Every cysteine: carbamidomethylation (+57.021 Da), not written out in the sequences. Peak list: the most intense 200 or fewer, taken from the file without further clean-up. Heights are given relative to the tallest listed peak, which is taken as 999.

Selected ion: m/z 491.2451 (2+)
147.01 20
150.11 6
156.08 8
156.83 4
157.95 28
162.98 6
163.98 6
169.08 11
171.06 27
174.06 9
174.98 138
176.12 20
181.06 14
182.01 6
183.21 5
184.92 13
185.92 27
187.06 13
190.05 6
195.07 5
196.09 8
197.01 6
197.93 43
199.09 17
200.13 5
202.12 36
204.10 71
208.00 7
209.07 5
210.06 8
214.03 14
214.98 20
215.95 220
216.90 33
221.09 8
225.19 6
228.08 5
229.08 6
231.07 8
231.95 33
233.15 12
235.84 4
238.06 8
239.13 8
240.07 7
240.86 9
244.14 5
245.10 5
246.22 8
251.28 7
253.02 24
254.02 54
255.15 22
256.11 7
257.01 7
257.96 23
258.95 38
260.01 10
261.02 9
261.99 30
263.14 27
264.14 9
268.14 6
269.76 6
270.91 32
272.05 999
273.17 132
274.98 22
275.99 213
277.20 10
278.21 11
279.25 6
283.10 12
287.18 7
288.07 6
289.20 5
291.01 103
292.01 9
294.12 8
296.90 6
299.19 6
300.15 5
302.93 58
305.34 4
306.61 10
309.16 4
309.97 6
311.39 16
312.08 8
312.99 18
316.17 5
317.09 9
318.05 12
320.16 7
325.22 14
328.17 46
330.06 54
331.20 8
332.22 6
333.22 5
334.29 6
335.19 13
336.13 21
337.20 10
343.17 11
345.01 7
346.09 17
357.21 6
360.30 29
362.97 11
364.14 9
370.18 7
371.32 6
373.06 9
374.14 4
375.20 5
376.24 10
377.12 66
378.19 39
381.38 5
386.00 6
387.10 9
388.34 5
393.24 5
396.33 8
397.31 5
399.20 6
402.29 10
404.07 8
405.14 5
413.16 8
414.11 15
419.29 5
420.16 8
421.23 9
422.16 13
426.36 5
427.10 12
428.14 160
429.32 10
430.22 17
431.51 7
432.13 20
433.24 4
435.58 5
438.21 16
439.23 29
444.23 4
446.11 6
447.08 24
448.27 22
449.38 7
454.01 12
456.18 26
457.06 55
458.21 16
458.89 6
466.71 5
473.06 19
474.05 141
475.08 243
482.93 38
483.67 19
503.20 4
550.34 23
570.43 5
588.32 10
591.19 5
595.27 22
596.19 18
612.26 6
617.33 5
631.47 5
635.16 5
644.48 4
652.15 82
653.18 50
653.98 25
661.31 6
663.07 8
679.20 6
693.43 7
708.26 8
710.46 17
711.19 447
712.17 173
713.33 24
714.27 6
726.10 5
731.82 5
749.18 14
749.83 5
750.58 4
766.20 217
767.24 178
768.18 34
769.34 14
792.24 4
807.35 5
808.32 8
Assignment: SKNGYEGAR (confidence 99%)
Mods: none | Formula: C40H64N14O15 | Intensity explained: 17% | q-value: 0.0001 | Protein: NADH-quinone oxidoreductase subunit F (nuoF, P31979)
Matched peaks:
- y1-NH3, 157.95
- y1, 174.98
- b2-H2O, 197.93
- b2, 215.95
- b5++, 275.99
- b3, 330.06
- y4, 432.13
- y4 isotope, 433.24
- y6, 652.15
- y7, 766.20

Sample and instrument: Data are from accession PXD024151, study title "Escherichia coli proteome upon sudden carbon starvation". This one is from Escherichia coli. Experimental condition: material: cells. Cleavage enzyme: trypsin. Instrument: LTQ Orbitrap Elite (fragmentation by CID). MS2 resolution: low (0.5 m/z tolerance).